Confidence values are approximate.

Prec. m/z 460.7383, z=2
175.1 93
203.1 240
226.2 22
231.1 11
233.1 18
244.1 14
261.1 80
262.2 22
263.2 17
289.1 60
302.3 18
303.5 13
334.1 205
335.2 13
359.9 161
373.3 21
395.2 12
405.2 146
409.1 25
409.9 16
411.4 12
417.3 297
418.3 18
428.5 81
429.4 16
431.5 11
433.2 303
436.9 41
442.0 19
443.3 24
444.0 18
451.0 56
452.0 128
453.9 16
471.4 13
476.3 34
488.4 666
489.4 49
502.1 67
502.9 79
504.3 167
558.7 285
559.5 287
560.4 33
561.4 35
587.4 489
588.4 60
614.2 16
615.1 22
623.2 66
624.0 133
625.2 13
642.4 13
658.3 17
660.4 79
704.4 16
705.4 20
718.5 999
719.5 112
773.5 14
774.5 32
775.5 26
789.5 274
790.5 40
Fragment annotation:
- a2, 175.1
- b2, 203.1
- y2, 261.1
- b3, 334.1
- y7(2+), 359.9
- a4, 405.2
- y4, 417.3
- y4+i, 418.3
- b4, 433.2
- p-H2O(2+), 452.0
- a5, 476.3
- y5, 488.4
- y5+i, 489.4
- b5, 504.3
- b6, 561.4
- y6, 587.4
- y6+i, 588.4
- b7, 660.4
- y7, 718.5
- y7+i, 719.5
- b8, 774.5
- y8, 789.5
- y8+i, 790.5
Proposed peptide: MAMVAGVNK - almost certain, 99%
PTMs: none; Elemental formula: C38H69N11O11S2; Mass error: +0.1 ppm; Intensity explained: 74%; Backbone bonds with an ion: 8 of 8; Order taken from the database: none

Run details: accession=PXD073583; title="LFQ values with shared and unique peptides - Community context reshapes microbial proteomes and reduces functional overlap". Conditions of this sample: medium: YCFA medium. The protease here was trypsin. Peptide fragmentation: CID. Fragment masses are of low resolution, good to about 0.5 m/z.